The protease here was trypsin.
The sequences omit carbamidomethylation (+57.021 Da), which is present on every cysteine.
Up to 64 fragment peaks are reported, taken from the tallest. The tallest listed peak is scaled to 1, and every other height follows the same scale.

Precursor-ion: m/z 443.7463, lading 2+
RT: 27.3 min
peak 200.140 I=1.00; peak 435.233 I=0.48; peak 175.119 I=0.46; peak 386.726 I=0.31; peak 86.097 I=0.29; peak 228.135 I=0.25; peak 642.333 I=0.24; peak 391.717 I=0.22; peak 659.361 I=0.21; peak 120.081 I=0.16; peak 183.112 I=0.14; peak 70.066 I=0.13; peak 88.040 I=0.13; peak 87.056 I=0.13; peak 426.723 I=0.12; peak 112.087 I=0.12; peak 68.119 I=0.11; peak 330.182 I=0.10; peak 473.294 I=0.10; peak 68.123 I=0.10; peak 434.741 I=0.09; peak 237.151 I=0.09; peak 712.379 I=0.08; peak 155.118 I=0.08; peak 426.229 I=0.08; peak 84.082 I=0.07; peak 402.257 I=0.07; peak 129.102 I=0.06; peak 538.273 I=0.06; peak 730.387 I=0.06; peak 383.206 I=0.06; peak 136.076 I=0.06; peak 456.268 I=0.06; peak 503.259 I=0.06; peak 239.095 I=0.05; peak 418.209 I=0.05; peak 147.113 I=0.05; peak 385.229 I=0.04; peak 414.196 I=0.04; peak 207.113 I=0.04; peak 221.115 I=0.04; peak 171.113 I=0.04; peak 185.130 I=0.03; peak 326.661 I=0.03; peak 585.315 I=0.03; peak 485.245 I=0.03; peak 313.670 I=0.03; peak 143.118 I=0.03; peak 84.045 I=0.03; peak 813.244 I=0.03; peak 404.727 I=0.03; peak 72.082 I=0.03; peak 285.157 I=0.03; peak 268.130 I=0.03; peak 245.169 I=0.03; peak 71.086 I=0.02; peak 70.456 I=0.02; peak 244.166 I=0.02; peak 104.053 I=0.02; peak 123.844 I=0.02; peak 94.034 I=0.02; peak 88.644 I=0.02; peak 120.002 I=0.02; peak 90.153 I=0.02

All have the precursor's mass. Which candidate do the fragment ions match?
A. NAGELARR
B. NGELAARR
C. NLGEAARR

Answer: C

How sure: firm
Assignments: imm. E-H2O 84.045 | imm. L/I 86.097 | a1 87.056 | imm. R-NH3 112.087 | internal LG-CO 143.118 | internal LG 171.113 | y1 175.119 | a2 200.140 | b2 228.135 | y4^2 237.151 | b3-NH3 268.130 | b3 285.157 | y6^2 330.182 | y3-NH3 385.229 | y7^2 386.726 | y3 402.257 | b4 414.196 | precursor-H2O^2 434.741 | precursor-NH3^2 435.233 | y4-NH3 456.268 | y4 473.294 | y5-NH3 585.315 | y6-NH3 642.333 | y6 659.361 | b7 712.379